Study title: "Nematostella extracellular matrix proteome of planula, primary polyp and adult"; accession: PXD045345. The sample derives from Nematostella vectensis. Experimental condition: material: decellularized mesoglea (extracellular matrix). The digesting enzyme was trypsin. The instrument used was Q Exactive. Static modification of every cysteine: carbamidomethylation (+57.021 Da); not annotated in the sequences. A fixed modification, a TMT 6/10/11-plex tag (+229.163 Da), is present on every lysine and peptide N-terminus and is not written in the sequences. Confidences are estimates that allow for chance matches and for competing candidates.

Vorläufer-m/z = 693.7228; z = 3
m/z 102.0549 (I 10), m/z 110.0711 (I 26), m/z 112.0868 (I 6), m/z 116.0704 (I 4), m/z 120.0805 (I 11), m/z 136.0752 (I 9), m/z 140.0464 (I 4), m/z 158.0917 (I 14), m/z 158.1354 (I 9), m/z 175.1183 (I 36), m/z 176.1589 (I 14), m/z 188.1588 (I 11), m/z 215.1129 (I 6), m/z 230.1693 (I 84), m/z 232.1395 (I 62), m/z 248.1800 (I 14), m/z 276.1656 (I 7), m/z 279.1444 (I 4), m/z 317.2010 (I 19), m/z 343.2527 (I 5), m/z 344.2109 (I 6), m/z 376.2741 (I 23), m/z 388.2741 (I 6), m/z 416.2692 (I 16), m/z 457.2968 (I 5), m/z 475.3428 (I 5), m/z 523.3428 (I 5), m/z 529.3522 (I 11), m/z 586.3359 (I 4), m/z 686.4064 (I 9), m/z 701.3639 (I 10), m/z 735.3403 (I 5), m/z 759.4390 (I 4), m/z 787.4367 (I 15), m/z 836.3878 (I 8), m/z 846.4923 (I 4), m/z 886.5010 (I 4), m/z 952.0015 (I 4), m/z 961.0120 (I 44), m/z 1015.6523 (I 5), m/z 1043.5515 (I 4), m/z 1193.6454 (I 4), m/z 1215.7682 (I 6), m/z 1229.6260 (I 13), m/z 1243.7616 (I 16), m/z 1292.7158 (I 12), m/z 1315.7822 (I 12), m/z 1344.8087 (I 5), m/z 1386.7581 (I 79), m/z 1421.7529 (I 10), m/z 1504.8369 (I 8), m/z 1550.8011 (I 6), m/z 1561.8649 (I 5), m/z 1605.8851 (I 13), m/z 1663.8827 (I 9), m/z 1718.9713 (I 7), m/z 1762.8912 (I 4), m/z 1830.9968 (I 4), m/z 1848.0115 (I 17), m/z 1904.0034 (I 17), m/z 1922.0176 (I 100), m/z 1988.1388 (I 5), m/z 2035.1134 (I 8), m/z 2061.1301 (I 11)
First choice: SVLEEVKTCTLEGR
Confidence: secure, 99%
Formula: C83[13C]8H157N21[15N]2O29S
Intensity explained: 46%
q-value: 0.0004
Source protein: Lethal giant larvae homologue 2 domain-containing protein (NEMVEDRAFT_v1g85009, A7RKR7)
Taxon: Nematostella vectensis
Measured neutral mass: 2078.147 Da
What each peak is: whole tag at 230.1693; y2 at 232.1395; y1 at 175.1183; b1 at 317.2010; b12 at 1848.0115; b7 at 1243.7616; b2 at 416.2692; b5 at 787.4367; y1-NH3 at 158.0917; b10 at 1605.8851; y9 at 1292.7158; b3 at 529.3522; y10 at 1421.7529; immonium E at 102.0549; y12 at 1663.8827; b9 at 1504.8369; y7 at 836.3878; b11 at 1718.9713; immonium R-NH3 at 112.0868; y11 at 1550.8011; a2 at 388.2741; y2-NH3 at 215.1129; a7 at 1215.7682; y6 at 735.3403; b8 at 1344.8087; y8 at 1193.6454; b6 at 886.5010; a5 at 759.4390; b12-NH3 at 1830.9968